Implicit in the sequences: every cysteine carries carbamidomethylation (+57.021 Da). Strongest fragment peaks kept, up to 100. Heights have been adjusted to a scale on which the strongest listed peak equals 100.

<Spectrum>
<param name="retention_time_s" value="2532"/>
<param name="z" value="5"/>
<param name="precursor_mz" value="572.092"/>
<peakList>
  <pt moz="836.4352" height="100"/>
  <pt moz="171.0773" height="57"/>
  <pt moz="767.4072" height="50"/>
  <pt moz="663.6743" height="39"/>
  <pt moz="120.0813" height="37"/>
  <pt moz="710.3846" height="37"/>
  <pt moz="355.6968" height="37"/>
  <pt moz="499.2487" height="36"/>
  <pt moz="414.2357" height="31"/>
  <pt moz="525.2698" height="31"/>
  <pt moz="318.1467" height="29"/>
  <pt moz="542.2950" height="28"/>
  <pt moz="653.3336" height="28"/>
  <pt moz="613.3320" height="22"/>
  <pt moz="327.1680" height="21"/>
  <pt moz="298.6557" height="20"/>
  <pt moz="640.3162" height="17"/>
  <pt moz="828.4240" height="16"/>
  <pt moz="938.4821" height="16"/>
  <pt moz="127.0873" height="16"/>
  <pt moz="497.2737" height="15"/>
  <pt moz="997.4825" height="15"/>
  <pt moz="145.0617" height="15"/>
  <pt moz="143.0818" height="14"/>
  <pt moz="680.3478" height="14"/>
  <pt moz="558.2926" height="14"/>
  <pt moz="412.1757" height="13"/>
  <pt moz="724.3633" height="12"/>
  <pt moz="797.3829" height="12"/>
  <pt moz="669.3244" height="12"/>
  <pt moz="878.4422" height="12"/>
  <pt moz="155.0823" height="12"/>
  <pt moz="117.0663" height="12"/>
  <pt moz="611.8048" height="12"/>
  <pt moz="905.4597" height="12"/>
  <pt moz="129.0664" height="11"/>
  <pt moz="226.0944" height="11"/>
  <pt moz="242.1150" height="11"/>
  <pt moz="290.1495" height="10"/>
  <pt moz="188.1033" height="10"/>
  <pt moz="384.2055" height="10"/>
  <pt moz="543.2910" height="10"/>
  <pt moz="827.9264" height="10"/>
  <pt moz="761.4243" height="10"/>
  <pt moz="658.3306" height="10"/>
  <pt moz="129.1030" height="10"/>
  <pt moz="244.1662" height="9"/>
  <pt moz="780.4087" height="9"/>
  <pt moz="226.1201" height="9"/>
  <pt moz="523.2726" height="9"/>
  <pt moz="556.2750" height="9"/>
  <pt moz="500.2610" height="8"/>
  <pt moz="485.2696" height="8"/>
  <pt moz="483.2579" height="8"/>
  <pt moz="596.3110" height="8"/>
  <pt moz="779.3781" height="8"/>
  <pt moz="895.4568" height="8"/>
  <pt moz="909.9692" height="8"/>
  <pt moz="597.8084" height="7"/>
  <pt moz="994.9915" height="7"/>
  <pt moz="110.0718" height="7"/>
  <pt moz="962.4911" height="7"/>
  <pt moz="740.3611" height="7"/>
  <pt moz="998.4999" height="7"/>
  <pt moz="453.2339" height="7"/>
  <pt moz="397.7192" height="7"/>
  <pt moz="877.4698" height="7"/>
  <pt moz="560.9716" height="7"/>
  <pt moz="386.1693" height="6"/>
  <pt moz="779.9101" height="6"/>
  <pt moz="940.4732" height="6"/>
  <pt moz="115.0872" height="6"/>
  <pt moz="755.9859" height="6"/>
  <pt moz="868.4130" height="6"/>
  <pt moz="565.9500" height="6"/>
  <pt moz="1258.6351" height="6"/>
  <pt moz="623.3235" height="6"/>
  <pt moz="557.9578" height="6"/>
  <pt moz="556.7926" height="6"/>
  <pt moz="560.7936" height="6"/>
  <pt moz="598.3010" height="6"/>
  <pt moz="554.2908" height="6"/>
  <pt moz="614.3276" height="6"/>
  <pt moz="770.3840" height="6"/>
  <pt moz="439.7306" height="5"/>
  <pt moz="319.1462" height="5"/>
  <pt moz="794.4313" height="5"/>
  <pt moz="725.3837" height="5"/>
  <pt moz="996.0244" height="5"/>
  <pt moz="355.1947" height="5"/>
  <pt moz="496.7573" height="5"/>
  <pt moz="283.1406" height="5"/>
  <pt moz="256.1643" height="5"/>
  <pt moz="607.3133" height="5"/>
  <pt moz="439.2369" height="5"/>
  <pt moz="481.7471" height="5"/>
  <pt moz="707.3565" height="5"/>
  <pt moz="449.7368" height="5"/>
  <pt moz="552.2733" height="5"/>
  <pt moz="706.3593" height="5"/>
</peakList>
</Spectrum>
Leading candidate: GSP(ox)GAP(ox)GIAGAP(ox)GFP(ox)GARGPAGPQGPAGAP(ox)GPK (0.70)
Neutral mass: 2855.424 Da
Peak identities: 117.07: a2+ | 120.08: immonium F | 127.09: internal GP-CO | 129.07: internal GA | 129.10: y1-H2O+ | 143.08: internal P(ox)G-CO | 145.06: b2+ | 155.08: internal GP | 171.08: internal P(ox)G | 226.12: internal PQ | 242.12: internal P(ox)GA | 244.17: y2+ | 283.14: internal GPQ | 298.66: y7-NH3++ | 318.15: internal P(ox)GF | 355.70: y8++ | 384.21: y9++ | 386.17: b5+ | 414.24: y4+ | 483.26: internal P(ox)GIAGA | 485.27: y5+ | 496.76: y11++ | 525.27: y12++ | 542.30: y6+ | 552.27: y13-NH3++ | 557.96: y19+++ | 560.79: y13++ | 596.31: y7-NH3+ | 613.33: y7+ | 663.67: y22+++ | 669.32: b8+ | 706.36: y24+++ | 710.38: y8+ | 740.36: b9+ | 767.41: y9+ | 779.38: b10-H2O+ | 779.91: y18++ | 780.41: y18++ M+1 | 797.38: b10+ | 827.93: y19-NH3++ | 828.42: y19-NH3++ M+1 | 836.44: y19++ | 868.41: b11+ | 878.44: y10-NH3+ | 895.46: y10+ | 909.97: y20++ | 938.48: y21++ | 994.99: y22++

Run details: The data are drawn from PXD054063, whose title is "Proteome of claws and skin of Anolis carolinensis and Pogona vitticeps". Organisms in this study: Anolis carolinensis and Pogona vitticeps. Conditions of this sample: material: back skin. Proteins were proteolysed with trypsin. Acquisition details: instrument Orbitrap Exploris 480, fragmentation HCD.